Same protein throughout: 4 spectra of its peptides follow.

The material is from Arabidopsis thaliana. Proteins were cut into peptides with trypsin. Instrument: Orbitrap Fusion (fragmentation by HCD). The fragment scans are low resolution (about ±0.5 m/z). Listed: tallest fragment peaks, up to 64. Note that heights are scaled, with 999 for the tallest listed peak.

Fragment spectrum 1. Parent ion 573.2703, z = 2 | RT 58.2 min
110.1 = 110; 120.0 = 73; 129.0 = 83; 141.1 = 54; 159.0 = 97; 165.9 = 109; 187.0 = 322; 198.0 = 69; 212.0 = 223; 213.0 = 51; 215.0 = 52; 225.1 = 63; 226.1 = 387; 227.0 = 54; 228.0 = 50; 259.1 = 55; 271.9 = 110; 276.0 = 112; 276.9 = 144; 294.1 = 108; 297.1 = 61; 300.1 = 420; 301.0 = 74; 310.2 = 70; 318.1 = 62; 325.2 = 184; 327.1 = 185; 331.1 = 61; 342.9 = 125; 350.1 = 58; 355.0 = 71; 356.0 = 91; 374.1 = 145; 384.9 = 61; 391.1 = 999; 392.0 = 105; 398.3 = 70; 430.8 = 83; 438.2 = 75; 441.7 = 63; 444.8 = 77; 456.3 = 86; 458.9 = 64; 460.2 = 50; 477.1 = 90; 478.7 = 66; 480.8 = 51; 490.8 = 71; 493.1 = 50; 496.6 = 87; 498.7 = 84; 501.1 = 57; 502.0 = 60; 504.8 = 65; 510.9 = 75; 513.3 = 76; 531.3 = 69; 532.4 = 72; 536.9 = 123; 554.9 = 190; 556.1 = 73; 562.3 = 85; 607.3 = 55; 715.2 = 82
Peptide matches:
#1 GEIMPNIPQM(+15.99) [0.99]
Assignments:
110.1 = 110 [?]; 120.0 = 73 [?]; 129.0 = 83 [?]; 141.1 = 54 [?]; 159.0 = 97 [a2]; 165.9 = 109 [y1]; 187.0 = 322 [b2]; 198.0 = 69 [?]; 212.0 = 223 [?]; 213.0 = 51 [?]; 215.0 = 52 [?]; 225.1 = 63 [?]; 226.1 = 387 [?]; 227.0 = 54 [?]; 228.0 = 50 [?]; 259.1 = 55 [?]; 271.9 = 110 [?]; 276.0 = 112 [y2-H2O]; 276.9 = 144 [?]; 294.1 = 108 [y2]; 297.1 = 61 [?]; 300.1 = 420 [b3]; 301.0 = 74 [?]; 310.2 = 70 [?]; 318.1 = 62 [?]; 325.2 = 184 [?]; 327.1 = 185 [?]; 331.1 = 61 [?]; 342.9 = 125 [?]; 350.1 = 58 [?]; 355.0 = 71 [?]; 356.0 = 91 [?]; 374.1 = 145 [y3-NH3]; 384.9 = 61 [?]; 391.1 = 999 [y3]; 392.0 = 105 [y3 iso1]; 398.3 = 70 [?]; 430.8 = 83 [?]; 438.2 = 75 [?]; 441.7 = 63 [?]; 444.8 = 77 [?]; 456.3 = 86 [?]; 458.9 = 64 [?]; 460.2 = 50 [?]; 477.1 = 90 [?]; 478.7 = 66 [?]; 480.8 = 51 [?]; 490.8 = 71 [?]; 493.1 = 50 [?]; 496.6 = 87 [?]; 498.7 = 84 [?]; 501.1 = 57 [?]; 502.0 = 60 [?]; 504.8 = 65 [?]; 510.9 = 75 [?]; 513.3 = 76 [?]; 531.3 = 69 [?]; 532.4 = 72 [?]; 536.9 = 123 [?]; 554.9 = 190 [?]; 556.1 = 73 [?]; 562.3 = 85 [?]; 607.3 = 55 [?]; 715.2 = 82 [y6]

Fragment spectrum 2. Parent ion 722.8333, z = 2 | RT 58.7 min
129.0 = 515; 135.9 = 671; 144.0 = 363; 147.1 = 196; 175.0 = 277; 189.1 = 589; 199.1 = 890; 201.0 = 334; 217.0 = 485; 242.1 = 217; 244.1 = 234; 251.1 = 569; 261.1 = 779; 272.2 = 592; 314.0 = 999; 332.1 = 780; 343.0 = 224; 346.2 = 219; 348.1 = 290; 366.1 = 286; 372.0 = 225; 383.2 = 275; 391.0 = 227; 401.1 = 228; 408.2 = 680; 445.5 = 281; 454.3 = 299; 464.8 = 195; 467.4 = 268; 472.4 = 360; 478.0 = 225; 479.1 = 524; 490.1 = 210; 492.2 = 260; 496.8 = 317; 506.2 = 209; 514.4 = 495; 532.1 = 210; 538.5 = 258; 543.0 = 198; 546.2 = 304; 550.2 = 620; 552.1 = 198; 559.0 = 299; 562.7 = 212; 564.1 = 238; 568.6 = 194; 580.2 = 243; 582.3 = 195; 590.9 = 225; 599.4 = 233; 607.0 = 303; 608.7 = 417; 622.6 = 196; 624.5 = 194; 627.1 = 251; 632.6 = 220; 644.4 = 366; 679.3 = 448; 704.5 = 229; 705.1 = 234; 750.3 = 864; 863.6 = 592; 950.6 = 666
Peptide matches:
#1 DTDYSIAEAAFNK [0.99]
Assignments:
129.0 = 515 [y1-H2O]; 135.9 = 671 [immonium Y]; 144.0 = 363 [?]; 147.1 = 196 [y1]; 175.0 = 277 [?]; 189.1 = 589 [a2]; 199.1 = 890 [b2-H2O]; 201.0 = 334 [?]; 217.0 = 485 [b2]; 242.1 = 217 [?]; 244.1 = 234 [y2-NH3]; 251.1 = 569 [?]; 261.1 = 779 [y2]; 272.2 = 592 [?]; 314.0 = 999 [b3-H2O]; 332.1 = 780 [b3]; 343.0 = 224 [?]; 346.2 = 219 [?]; 348.1 = 290 [?]; 366.1 = 286 [?]; 372.0 = 225 [?]; 383.2 = 275 [?]; 391.0 = 227 [?]; 401.1 = 228 [?]; 408.2 = 680 [y3]; 445.5 = 281 [?]; 454.3 = 299 [?]; 464.8 = 195 [?]; 467.4 = 268 [?]; 472.4 = 360 [?]; 478.0 = 225 [?]; 479.1 = 524 [y4]; 490.1 = 210 [?]; 492.2 = 260 [?]; 496.8 = 317 [?]; 506.2 = 209 [?]; 514.4 = 495 [?]; 532.1 = 210 [?]; 538.5 = 258 [?]; 543.0 = 198 [?]; 546.2 = 304 [?]; 550.2 = 620 [y5]; 552.1 = 198 [?]; 559.0 = 299 [?]; 562.7 = 212 [?]; 564.1 = 238 [b5-H2O]; 568.6 = 194 [?]; 580.2 = 243 [?]; 582.3 = 195 [b5]; 590.9 = 225 [?]; 599.4 = 233 [?]; 607.0 = 303 [?]; 608.7 = 417 [?]; 622.6 = 196 [?]; 624.5 = 194 [?]; 627.1 = 251 [?]; 632.6 = 220 [?]; 644.4 = 366 [?]; 679.3 = 448 [y6]; 704.5 = 229 [?]; 705.1 = 234 [?]; 750.3 = 864 [y7]; 863.6 = 592 [?]; 950.6 = 666 [y9]

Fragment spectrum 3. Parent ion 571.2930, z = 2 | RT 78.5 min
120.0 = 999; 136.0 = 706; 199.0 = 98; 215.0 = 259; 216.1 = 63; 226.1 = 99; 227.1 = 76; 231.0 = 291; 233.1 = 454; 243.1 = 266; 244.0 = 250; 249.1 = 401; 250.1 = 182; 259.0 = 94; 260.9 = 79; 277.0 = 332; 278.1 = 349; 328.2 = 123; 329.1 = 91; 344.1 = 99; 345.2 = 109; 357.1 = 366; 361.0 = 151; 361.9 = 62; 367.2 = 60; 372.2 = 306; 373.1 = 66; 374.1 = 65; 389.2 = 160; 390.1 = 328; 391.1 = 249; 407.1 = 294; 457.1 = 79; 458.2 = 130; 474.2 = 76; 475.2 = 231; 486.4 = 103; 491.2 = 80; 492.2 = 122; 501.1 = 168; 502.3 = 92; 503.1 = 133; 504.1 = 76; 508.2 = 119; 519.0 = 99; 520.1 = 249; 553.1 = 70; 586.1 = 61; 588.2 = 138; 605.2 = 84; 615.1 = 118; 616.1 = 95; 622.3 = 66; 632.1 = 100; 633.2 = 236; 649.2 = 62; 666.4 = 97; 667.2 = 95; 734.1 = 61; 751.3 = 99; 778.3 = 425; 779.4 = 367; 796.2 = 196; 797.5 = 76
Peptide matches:
#1 EFLENYLLT [0.99]
Assignments:
120.0 = 999 [?]; 136.0 = 706 [immonium Y]; 199.0 = 98 [?]; 215.0 = 259 [y2-H2O]; 216.1 = 63 [?]; 226.1 = 99 [?]; 227.1 = 76 [?]; 231.0 = 291 [?]; 233.1 = 454 [y2]; 243.1 = 266 [?]; 244.0 = 250 [?]; 249.1 = 401 [a2]; 250.1 = 182 [?]; 259.0 = 94 [b2-H2O]; 260.9 = 79 [?]; 277.0 = 332 [b2]; 278.1 = 349 [?]; 328.2 = 123 [y3-H2O]; 329.1 = 91 [?]; 344.1 = 99 [?]; 345.2 = 109 [?]; 357.1 = 366 [?]; 361.0 = 151 [?]; 361.9 = 62 [?]; 367.2 = 60 [?]; 372.2 = 306 [b3-H2O]; 373.1 = 66 [?]; 374.1 = 65 [?]; 389.2 = 160 [?]; 390.1 = 328 [b3]; 391.1 = 249 [?]; 407.1 = 294 [?]; 457.1 = 79 [?]; 458.2 = 130 [?]; 474.2 = 76 [?]; 475.2 = 231 [?]; 486.4 = 103 [?]; 491.2 = 80 [?]; 492.2 = 122 [?]; 501.1 = 168 [b4-H2O]; 502.3 = 92 [?]; 503.1 = 133 [?]; 504.1 = 76 [?]; 508.2 = 119 [?]; 519.0 = 99 [b4]; 520.1 = 249 [?]; 553.1 = 70 [?]; 586.1 = 61 [?]; 588.2 = 138 [?]; 605.2 = 84 [a5 or y5-H2O]; 615.1 = 118 [b5-H2O]; 616.1 = 95 [?]; 622.3 = 66 [?]; 632.1 = 100 [?]; 633.2 = 236 [b5]; 649.2 = 62 [?]; 666.4 = 97 [?]; 667.2 = 95 [?]; 734.1 = 61 [?]; 751.3 = 99 [?]; 778.3 = 425 [b6-H2O]; 779.4 = 367 [?]; 796.2 = 196 [b6]; 797.5 = 76 [?]

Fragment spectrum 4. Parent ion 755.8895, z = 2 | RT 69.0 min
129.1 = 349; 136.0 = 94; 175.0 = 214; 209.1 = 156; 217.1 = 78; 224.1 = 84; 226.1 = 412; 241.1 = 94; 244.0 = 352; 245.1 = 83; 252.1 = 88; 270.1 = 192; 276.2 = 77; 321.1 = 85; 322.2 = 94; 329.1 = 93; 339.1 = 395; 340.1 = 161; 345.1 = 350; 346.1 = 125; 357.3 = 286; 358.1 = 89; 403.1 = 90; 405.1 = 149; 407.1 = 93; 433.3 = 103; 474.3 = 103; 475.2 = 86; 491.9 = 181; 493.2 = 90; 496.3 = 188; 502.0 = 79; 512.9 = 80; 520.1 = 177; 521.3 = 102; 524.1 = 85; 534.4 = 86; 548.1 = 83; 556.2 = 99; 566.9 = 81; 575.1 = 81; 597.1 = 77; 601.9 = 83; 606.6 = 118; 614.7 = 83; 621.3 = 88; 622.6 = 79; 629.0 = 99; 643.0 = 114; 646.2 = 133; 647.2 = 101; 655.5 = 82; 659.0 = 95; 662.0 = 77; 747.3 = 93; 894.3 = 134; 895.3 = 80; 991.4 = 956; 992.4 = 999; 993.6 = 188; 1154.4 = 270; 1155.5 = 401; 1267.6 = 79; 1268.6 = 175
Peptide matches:
#1 DKLYPFTWDAVR [0.99]
Assignments:
129.1 = 349 [?]; 136.0 = 94 [immonium Y]; 175.0 = 214 [y1]; 209.1 = 156 [?]; 217.1 = 78 [?]; 224.1 = 84 [?]; 226.1 = 412 [b2-H2O]; 241.1 = 94 [?]; 244.0 = 352 [b2]; 245.1 = 83 [?]; 252.1 = 88 [?]; 270.1 = 192 [?]; 276.2 = 77 [?]; 321.1 = 85 [?]; 322.2 = 94 [?]; 329.1 = 93 [a3]; 339.1 = 395 [b3-H2O]; 340.1 = 161 [?]; 345.1 = 350 [y3]; 346.1 = 125 [?]; 357.3 = 286 [?]; 358.1 = 89 [?]; 403.1 = 90 [?]; 405.1 = 149 [?]; 407.1 = 93 [?]; 433.3 = 103 [b7++]; 474.3 = 103 [?]; 475.2 = 86 [?]; 491.9 = 181 [?]; 493.2 = 90 [?]; 496.3 = 188 [y8++]; 502.0 = 79 [b4-H2O]; 512.9 = 80 [?]; 520.1 = 177 [b4]; 521.3 = 102 [?]; 524.1 = 85 [?]; 534.4 = 86 [?]; 548.1 = 83 [?]; 556.2 = 99 [?]; 566.9 = 81 [?]; 575.1 = 81 [?]; 597.1 = 77 [?]; 601.9 = 83 [?]; 606.6 = 118 [?]; 614.7 = 83 [?]; 621.3 = 88 [?]; 622.6 = 79 [?]; 629.0 = 99 [?]; 643.0 = 114 [?]; 646.2 = 133 [y5]; 647.2 = 101 [?]; 655.5 = 82 [?]; 659.0 = 95 [?]; 662.0 = 77 [?]; 747.3 = 93 [?]; 894.3 = 134 [y7]; 895.3 = 80 [y7 iso1]; 991.4 = 956 [y8]; 992.4 = 999 [?]; 993.6 = 188 [?]; 1154.4 = 270 [y9]; 1155.5 = 401 [?]; 1267.6 = 79 [y10]; 1268.6 = 175 [?]

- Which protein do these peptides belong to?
  Maltose/maltodextrin-binding periplasmic protein (malE, P0AEX9, Escherichia coli).

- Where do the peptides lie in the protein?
  DKLYPFTWDAVR (113-124), DTDYSIAEAAFNK (233-245), EFLENYLLT (304-312), GEIMPNIPQM (353-362).

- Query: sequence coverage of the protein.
  That is 44 of 396 residues, so 11%.